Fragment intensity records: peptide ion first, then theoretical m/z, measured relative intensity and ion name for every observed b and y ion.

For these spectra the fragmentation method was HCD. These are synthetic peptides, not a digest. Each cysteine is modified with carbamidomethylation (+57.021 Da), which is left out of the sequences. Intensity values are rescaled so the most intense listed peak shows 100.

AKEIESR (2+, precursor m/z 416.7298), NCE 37
-----
> 175.119;30 [y1]
> 200.139;13 [b2]
> 262.151;63 [y2]
> 329.182;9 [b3]
> 381.211;6 [y6^2]
> 391.194;17 [y3]
> 504.278;49 [y4]
> 633.320;100 [y5]
> 761.415;4 [y6]
-----

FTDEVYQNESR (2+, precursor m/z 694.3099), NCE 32
-----
> 175.119;6 [y1]
> 249.123;16 [b2]
> 262.151;14 [y2]
> 364.150;18 [b3]
> 391.194;4 [y3]
> 493.193;11 [b4]
> 505.237;14 [y4]
> 592.261;3 [b5]
> 633.295;24 [y5]
> 796.358;100 [y6]
> 895.427;39 [y7]
> 1024.469;24 [y8]
> 1139.496;51 [y9]
> 1240.544;13 [y10]
-----

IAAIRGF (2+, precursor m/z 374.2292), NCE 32
-----
> 185.128;14 [b2]
> 256.166;2 [b3]
> 317.687;1 [y6^2]
> 379.209;5 [y3]
> 492.293;11 [y4]
> 563.330;70 [y5]
> 634.367;100 [y6]
-----

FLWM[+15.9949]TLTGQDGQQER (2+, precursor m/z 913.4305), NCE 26
-----
> 175.119;10 [y1]
> 261.160;12 [b2]
> 304.162;10 [y2]
> 432.220;9 [y3]
> 447.239;19 [b3]
> 560.279;2 [y4]
> 566.273;2 [y10^2]
> 594.274;17 [b4]
> 617.300;27 [y5]
> 690.315;9 [y12^2]
> 695.322;15 [b5]
> 732.327;21 [y6]
> 783.354;49 [y13^2]
> 808.406;14 [b6]
> 839.896;3 [y14^2]
> 860.386;14 [y7]
> 909.454;11 [b7]
> 917.407;80 [y8]
> 1018.455;100 [y9]
> 1094.534;2 [b9]
> 1131.539;31 [y10]
> 1209.561;2 [b10]
> 1232.587;47 [y11]
> 1379.622;16 [y12]
> 1565.701;3 [y13]
-----

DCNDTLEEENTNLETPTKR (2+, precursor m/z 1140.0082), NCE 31
-----
> 175.119;44 [y1]
> 276.065;29 [b2]
> 303.214;8 [y2]
> 390.108;18 [b3]
> 501.314;100 [y4]
> 505.135;26 [b4]
> 602.362;63 [y5]
> 606.182;28 [b5]
> 719.266;11 [b6]
> 731.405;28 [y6]
> 844.489;19 [y7]
> 848.309;10 [b7]
> 887.945;22 [y15^2]
> 945.458;10 [y16^2]
> 958.532;26 [y8]
> 1059.579;28 [y9]
> 1082.495;12 [y18^2]
> 1173.622;35 [y10]
> 1302.665;32 [y11]
> 1431.707;48 [y12]
> 1560.750;46 [y13]
> 1673.834;16 [y14]
-----

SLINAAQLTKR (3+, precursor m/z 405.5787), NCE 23
-----
> 175.119;1 [y1]
> 201.123;17 [b2]
> 314.207;2 [b3]
> 358.724;3 [y6^2]
> 394.243;7 [y7^2]
> 404.262;2 [y3]
> 451.264;36 [y8^2]
> 499.287;4 [b5]
> 507.806;100 [y9^2]
> 517.346;2 [y4]
> 564.348;3 [y10^2]
> 645.404;3 [y5]
> 716.441;4 [y6]
> 787.478;3 [y7]
-----

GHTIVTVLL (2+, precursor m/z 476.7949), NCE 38
-----
> 132.102;73 [y1]
> 195.088;62 [b2]
> 245.186;64 [y2]
> 296.135;100 [b3]
> 409.219;45 [b4]
> 508.288;53 [b5]
> 609.336;53 [b6]
> 708.404;18 [b7]
-----